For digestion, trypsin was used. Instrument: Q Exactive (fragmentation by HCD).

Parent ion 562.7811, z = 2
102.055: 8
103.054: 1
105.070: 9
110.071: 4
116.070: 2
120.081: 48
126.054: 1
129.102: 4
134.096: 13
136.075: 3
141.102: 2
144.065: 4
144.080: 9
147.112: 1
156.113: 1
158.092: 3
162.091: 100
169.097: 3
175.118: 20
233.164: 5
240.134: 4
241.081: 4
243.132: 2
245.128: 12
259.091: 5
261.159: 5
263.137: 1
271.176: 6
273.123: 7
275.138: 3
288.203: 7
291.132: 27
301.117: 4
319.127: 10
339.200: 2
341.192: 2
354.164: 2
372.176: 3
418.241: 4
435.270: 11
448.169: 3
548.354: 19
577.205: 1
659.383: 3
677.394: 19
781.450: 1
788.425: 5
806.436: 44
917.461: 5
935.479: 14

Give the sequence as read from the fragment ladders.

With m/z 562.7811 and charge 2+, the precursor has a neutral mass of 1123.548 Da.

In the y series, reading runs from the C-terminus and begins at water plus a proton (19.018):
y1 175.118: +156.100 = R
y2 288.203: +113.085 = L/I
y3 435.270: +147.067 = F
y4 548.354: +113.084 = L/I
y5 677.394: +129.040 = E
y6 806.436: +129.042 = E
y7 935.479: +129.043 = E
What is left from the last y ion to MH+: 189.08 = F with the terminal +42.01

The b series is read from the N-terminus and starts from a proton (1.007):
b(n) 319.127: +318.120 = a stretch of undetermined residues
b(n) 448.169: +129.042 = E

The peptide matched here is (ac)-FEEELFLR; its mass is calculated as 1123.555 Da. The mass differences alone cannot distinguish L from I.

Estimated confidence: 85%
Matched peaks: 102.055 imm(E); 120.081 imm(F); 158.092 y1-17; 162.091 a1; 175.118 y1; 233.164 internal-LF-28; 241.081 internal-EE-18; 243.132 internal-EL; 259.091 internal-EE; 261.159 internal-LF; 271.176 y2-17; 288.203 y2; 291.132 a2; 301.117 b2-18; 319.127 b2; 339.200 y5^2; 354.164 internal-EEL-18; 372.176 internal-EEL; 418.241 y3-17; 435.270 y3; 448.169 b3; 548.354 y4; 659.383 y5-18; 677.394 y5; 788.425 y6-18; 806.436 y6; 917.461 y7-18; 935.479 y7